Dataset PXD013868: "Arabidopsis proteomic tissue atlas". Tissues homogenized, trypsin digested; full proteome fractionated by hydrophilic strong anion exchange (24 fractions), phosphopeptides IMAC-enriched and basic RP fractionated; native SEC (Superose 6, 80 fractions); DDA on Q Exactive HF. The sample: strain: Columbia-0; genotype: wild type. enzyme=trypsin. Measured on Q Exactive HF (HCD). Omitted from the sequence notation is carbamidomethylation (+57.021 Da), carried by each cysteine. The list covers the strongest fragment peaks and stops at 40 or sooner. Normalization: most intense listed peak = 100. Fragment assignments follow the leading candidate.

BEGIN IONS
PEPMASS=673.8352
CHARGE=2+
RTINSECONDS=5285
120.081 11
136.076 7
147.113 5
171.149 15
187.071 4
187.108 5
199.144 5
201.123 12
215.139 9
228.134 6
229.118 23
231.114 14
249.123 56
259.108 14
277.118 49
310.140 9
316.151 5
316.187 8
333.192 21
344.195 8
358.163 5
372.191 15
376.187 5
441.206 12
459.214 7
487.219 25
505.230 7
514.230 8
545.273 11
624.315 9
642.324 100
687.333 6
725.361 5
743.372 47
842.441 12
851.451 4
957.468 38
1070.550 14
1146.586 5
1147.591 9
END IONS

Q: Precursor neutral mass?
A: Result 1345.656 Da; calc: (m/z − 1.00728) × 2.

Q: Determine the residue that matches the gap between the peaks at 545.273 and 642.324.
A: They sit 97.051 apart, and that matches proline (P) (residue mass 97.053).

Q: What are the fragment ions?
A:
| m/z | ion |
|---|---|
| 147.113 | y1 |
| 333.192 | y2 |
| 545.273 | y4 |
| 642.324 | y5 |
| 743.372 | y6 |
| 372.191 | y6++ |
| 842.441 | y7 |
| 957.468 | y8 |
| 1070.550 | y9 |
| 277.118 | b2 |
| 505.230 | b4 |
| 624.315 | y5-H2O |
| 725.361 | y6-H2O |
| 259.108 | b2-H2O |
| 487.219 | b4-H2O |
| 687.333 | b6-H2O |
| 249.123 | a2 |
| 201.123 | VT internal |
| 229.118 | ID internal |
| 310.140 | PPD internal |
| 316.151 | DVT internal |
| 376.187 | FID internal |
| 120.081 | imm F |

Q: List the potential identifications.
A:
* EFIDVTPPDWK [0.99]

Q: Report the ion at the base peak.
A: You are looking at y5 at m/z 642.324, which corresponds to the last 5 residues (PPDWK), charge 1+.

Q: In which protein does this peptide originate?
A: Expansin-A24 (EXPA24, Q9FL76), residues 290 to 300 (shared; other genes: 4).

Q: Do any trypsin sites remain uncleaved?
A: Zero.

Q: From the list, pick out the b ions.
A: b2 and b4.